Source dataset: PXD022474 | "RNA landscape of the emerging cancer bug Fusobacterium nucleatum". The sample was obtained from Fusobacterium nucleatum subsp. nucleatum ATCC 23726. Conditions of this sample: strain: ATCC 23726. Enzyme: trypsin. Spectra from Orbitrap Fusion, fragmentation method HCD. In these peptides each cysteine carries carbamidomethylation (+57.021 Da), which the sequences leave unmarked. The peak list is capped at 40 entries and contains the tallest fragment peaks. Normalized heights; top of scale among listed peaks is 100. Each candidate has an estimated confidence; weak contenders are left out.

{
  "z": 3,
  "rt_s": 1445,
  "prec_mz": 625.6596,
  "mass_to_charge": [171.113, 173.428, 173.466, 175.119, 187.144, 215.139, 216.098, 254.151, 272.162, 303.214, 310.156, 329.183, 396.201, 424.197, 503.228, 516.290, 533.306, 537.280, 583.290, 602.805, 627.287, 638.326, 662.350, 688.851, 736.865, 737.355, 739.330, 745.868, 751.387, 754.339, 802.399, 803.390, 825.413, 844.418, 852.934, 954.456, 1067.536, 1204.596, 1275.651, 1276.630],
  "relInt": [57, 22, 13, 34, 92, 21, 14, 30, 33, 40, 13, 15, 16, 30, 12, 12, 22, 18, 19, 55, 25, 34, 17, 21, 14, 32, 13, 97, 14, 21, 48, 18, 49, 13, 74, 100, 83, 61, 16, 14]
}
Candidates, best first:
- GITINTAHIEYETEKR [confident]
Modifications: none
Elemental formula: C81H131N23O28
Calculated monoisotopic mass: 1873.9534 Da
Precursor error: +1.9 ppm
Matched intensity: 84%
Bonds covered: 13 of 15
From protein: Elongation factor Tu (tuf, Q8R603)
Organism: Fusobacterium nucleatum
Neutral mass: 1873.957 Da
Assignments: 175.119 [y1], 303.214 [y2], 533.306 [y4], 662.350 [y5], 825.413 [y6], 954.456 [y7], 1067.536 [y8], 1204.596 [y9], 602.805 [y9^2], 1275.651 [y10], 638.326 [y10^2], 688.851 [y11^2], 745.868 [y12^2], 802.399 [y13^2], 852.934 [y14^2], 171.113 [b2], 272.162 [b3], 736.865 [y12-18^2], 737.355 [y12-17^2], 844.418 [y14-17^2], 254.151 [b3-18], 396.201 [b8-17^2], 187.144 [internal IT-28], 215.139 [internal IT], 216.098 [internal NT], 329.183 [internal TIN], 424.197 [internal NTAH]